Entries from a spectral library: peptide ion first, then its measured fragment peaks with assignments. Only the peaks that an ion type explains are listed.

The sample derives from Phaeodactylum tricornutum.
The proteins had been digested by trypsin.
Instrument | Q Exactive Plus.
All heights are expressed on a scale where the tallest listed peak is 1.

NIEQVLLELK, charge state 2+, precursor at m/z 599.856
84.045 (0.039) imm(E-H2O),
84.081 (0.044) imm(K-NH3),
86.097 (0.478) imm(L/I),
87.056 (0.026) a1,
101.071 (0.034) imm(Q),
102.055 (0.044) imm(E),
129.102 (0.071) y1-H2O,
130.086 (0.038) y1-NH3,
147.112 (0.085) y1,
199.180 (0.025) internal-LL-CO,
200.139 (1.000) a2,
211.107 (0.029) b2-NH3,
213.159 (0.027) internal-VL,
215.138 (0.032) internal-IE-CO,
227.174 (0.033) internal-LL,
228.134 (0.210) b2,
240.097 (0.045) internal-EQ-H2O,
243.133 (0.061) internal-IE,
258.108 (0.060) internal-EQ,
260.196 (0.122) y2,
326.242 (0.020) internal-VLL,
339.165 (0.083) b3-H2O,
340.146 (0.019) b3-NH3,
341.217 (0.034) internal-QVL,
356.217 (0.060) internal-LLE,
357.176 (0.124) b3,
371.228 (0.077) y3-H2O,
389.238 (0.072) y3,
455.285 (0.026) internal-VLLE,
470.260 (0.048) internal-IEQV,
502.322 (0.120) y4,
615.406 (0.126) y5,
714.474 (0.081) y6,
825.499 (0.050) y7-NH3,
842.533 (0.064) y7,
953.565 (0.035) y8-H2O,
971.573 (0.206) y8
Chance of being right: 0.99

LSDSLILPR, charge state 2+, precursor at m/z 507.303
86.097 (1.000) imm(L/I),
88.039 (0.025) imm(D),
158.091 (0.027) y1-NH3,
173.127 (0.086) a2,
175.118 (0.115) y1,
183.111 (0.040) b2-H2O,
201.122 (0.141) b2,
255.144 (0.038) y2-NH3,
272.170 (0.049) y2,
298.138 (0.025) b3-H2O,
385.252 (0.054) y3,
498.336 (0.088) y4,
611.420 (0.033) y5,
698.451 (0.067) y6,
813.476 (0.063) y7,
900.508 (0.068) y8
Chance of being right: 0.99

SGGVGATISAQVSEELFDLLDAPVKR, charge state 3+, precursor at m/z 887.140
187.143 (0.085) internal-TI-CO,
200.101 (0.118) internal-AQ,
201.122 (0.095) internal-IS,
202.081 (0.666) b3,
212.102 (0.138) internal-GAT-H2O,
215.137 (0.107) internal-TI,
228.132 (0.105) internal-QV,
230.112 (0.178) internal-GAT,
273.153 (0.551) a4,
283.139 (0.084) b4-H2O,
287.132 (0.244) internal-SAQ,
299.168 (0.100) internal-AQV,
301.149 (0.184) b4,
330.175 (0.076) a5,
340.158 (0.148) b5-H2O,
346.122 (0.076) internal-SEE,
358.169 (0.082) b5,
386.200 (0.146) internal-SAQV,
400.217 (0.092) internal-ISAQ,
401.211 (0.166) a6,
411.195 (0.192) b6-H2O,
429.206 (0.098) b6,
499.333 (0.448) y4,
512.244 (0.225) b7-H2O,
570.368 (1.000) y5,
625.325 (0.120) b8-H2O,
685.394 (0.506) y6,
798.482 (0.265) y7,
816.428 (0.135) y14^2+,
865.956 (0.108) y15^2+,
911.566 (0.424) y8,
921.473 (0.119) y16-NH3^2+,
965.508 (0.133) y17^2+,
1009.024 (0.277) y18^2+,
1010.515 (0.076) b12-H2O,
1026.588 (0.422) y9,
1065.566 (0.175) y19^2+,
1116.102 (0.116) y20^2+,
1171.621 (0.094) y22-NH3^2+,
1173.656 (0.559) y10,
1180.122 (0.163) y22^2+,
1286.743 (0.274) y11,
1415.783 (0.229) y12,
1544.815 (0.156) y13,
1614.832 (0.071) y14-NH3,
1631.851 (0.659) y14,
1730.924 (0.227) y15
Chance of being right: 0.99

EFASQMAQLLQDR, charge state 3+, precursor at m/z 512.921
120.080 (0.818) imm(F),
131.081 (0.181) internal-AS-CO,
141.065 (0.066) internal-AS-H2O,
159.076 (0.089) internal-AS,
175.118 (1.000) y1,
198.086 (0.064) internal-SQ-H2O,
200.102 (0.149) internal-AQ,
214.154 (0.078) internal-QL-CO,
216.097 (0.218) internal-SQ,
242.149 (0.157) internal-QL,
249.122 (0.246) a2,
269.124 (0.068) internal-ASQ-H2O,
287.134 (0.098) internal-ASQ,
290.144 (0.095) y2,
330.142 (0.256) b3-H2O,
348.154 (0.076) b3,
401.177 (0.150) y3-NH3,
417.176 (0.180) b4-H2O,
418.204 (0.580) y3,
531.286 (0.865) y4,
545.231 (0.165) b5-H2O,
563.242 (0.088) b5,
644.370 (0.766) y5,
755.404 (0.281) y6-NH3,
772.427 (0.435) y6,
843.460 (0.256) y7
Chance of being right: 0.99

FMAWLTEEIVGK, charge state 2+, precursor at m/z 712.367
204.134 (0.293) y2,
251.124 (1.000) a2,
279.120 (0.606) b2,
303.201 (0.307) y3,
350.152 (0.403) b3,
416.285 (0.130) y4,
473.225 (0.326) internal-LTEE,
775.411 (0.658) y7,
888.497 (0.713) y8,
1074.578 (0.411) y9,
1127.594 (0.120) y10-H2O,
1145.630 (0.832) y10
Chance of being right: 0.99